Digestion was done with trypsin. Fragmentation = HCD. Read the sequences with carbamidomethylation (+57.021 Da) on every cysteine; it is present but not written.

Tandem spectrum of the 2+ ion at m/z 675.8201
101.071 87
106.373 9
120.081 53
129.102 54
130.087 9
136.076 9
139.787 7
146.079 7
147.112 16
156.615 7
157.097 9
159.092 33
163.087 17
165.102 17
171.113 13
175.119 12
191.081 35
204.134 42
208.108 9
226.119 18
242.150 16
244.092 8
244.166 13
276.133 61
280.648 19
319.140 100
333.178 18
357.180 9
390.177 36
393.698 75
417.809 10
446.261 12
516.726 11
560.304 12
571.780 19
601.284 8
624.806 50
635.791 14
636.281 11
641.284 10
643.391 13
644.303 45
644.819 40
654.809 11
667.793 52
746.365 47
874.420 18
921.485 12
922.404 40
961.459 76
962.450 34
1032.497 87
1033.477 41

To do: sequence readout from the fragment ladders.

With a charge of 2+, the precursor at m/z 675.8201 amounts to 1349.626 Da as a neutral molecule.

Start at 19.018 (water plus a proton) and follow the y series from the C-terminus:
y1 147.112: +128.094 = K
y2 204.134: +57.022 = G
y3 333.178: +129.044 = E
y4 446.261: +113.083 = L/I
y5 560.304: +114.043 = N
y? 746.365: +186.061 = tentatively W, or A + D, or E + G, order unknown
y? 874.420: +128.055 = Q
y? 961.459: +87.039 = S
y? 1032.497: +71.038 = A
From the last y ion to the whole peptide (MH+): 318.14 = a stretch that the mass alone does not identify

b ladder, read from the N-terminal end, beginning with a proton (1.007):
b1 191.081: +190.074 = F with the terminal +43.01
b2 319.140: +128.059 = Q
b3 390.177: +71.037 = A

These steps get as far as [Carbamyl]-FQASQ<gap 186.061>NLEGK, leaving the gaps open. Read L as L or I.

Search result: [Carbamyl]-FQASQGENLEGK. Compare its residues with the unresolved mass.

GE weighs 186.064, for the gap of 186.061.
Whole peptide: calculated 1349.621 Da, measured 1349.626.

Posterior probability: 0.99
Peak assignments:
| m/z | ion |
|---|---|
| 101.071 | imm Q |
| 120.081 | imm F |
| 129.102 | y1-H2O |
| 130.087 | y1-NH3 |
| 147.112 | y1 |
| 163.087 | a1 |
| 191.081 | b1 |
| 204.134 | y2 |
| 244.092 | int EN |
| 319.140 | b2 |
| 333.178 | y3 |
| 390.177 | b3 |
| 446.261 | y4 |
| 560.304 | y5 |
| 571.780 | y11-H2O 2+ |
| 746.365 | y7 |
| 874.420 | y8 |
| 961.459 | y9 |
| 1032.497 | y10 |